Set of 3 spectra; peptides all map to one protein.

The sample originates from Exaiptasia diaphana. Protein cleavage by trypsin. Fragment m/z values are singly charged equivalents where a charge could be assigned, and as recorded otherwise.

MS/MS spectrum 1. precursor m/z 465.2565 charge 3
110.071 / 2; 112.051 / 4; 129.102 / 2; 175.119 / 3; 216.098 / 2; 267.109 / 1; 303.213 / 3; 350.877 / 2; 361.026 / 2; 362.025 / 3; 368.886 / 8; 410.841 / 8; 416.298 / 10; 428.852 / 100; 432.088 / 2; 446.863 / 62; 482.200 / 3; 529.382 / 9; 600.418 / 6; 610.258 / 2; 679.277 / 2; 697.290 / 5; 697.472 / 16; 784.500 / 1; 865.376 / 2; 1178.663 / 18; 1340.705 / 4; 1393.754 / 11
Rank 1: SQHEQSPAIIKR
ID confidence: 99%
Matched peaks: 175.119 = y1 +R, 303.213 = y2 +K, 416.298 = y3 +I, 529.382 = y4 +I, 600.418 = y5 +A, 697.472 = y6 +P, 784.500 = y7 +S, 1178.663 = y10 +HEQ, 216.098 = b2 +SQ, 482.200 = b4 +HE, 610.258 = b5 +Q, 697.290 = b6 +S, 865.376 = b8 +PA, 679.277 = b6-H2O, 1393.754 = p, 110.071 = imm H

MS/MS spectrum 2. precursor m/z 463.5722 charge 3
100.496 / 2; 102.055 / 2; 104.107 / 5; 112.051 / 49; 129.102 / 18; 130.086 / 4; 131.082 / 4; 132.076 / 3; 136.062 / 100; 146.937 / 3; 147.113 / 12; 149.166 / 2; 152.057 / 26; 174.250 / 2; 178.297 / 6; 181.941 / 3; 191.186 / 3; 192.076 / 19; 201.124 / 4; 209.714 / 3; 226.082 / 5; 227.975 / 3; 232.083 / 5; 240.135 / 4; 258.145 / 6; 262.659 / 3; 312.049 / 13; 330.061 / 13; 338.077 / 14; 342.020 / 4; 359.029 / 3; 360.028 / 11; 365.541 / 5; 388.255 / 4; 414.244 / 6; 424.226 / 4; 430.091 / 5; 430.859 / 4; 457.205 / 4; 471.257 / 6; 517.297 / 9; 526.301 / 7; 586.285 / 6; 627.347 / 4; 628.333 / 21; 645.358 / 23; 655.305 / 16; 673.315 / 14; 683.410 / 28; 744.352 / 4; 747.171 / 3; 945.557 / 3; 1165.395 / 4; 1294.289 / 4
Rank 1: KDNLDSAQEIQK
ID confidence: 99%
Matched peaks: 147.113 = y1 +K, 388.255 = y3 +IQ, 517.297 = y4 +E, 645.358 = y5 +Q, 471.257 = b4, 586.285 = b5 +D, 673.315 = b6 +S, 744.352 = b7 +A, 129.102 = y1-H2O, 130.086 = y1-NH3, 258.145 = y2-NH3, 627.347 = y5-H2O, 628.333 = y5-NH3, 655.305 = b6-H2O, 102.055 = imm E

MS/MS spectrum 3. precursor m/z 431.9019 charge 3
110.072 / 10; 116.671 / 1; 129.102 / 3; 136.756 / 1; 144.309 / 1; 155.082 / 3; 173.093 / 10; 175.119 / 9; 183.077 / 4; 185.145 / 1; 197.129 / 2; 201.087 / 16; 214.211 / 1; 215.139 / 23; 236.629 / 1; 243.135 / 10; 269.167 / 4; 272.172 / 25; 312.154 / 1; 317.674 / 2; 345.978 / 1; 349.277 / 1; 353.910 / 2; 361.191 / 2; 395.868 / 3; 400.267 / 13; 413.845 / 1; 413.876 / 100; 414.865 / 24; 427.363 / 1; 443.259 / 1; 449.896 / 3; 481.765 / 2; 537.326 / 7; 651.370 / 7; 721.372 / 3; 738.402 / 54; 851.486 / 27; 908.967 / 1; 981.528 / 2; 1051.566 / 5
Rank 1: LEAEISNHKPR
ID confidence: 99%
Matched peaks: 175.119 = y1 +R, 272.172 = y2 +P, 400.267 = y3 +K, 537.326 = y4 +H, 269.167 = y4++, 651.370 = y5 +N, 738.402 = y6 +S, 851.486 = y7 +I, 1051.566 = y9 +AE, 243.135 = b2 +LE, 317.674 = y5-NH3++, 721.372 = y6-NH3, 361.191 = y6-NH3++, 481.765 = y8-H2O++, 215.139 = a2, 173.093 = int(EA-CO), 183.077 = int(EA-H2O), 201.087 = int(EA), 110.072 = imm H

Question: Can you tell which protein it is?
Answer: Spectrin alpha chain (A0A913XIN2).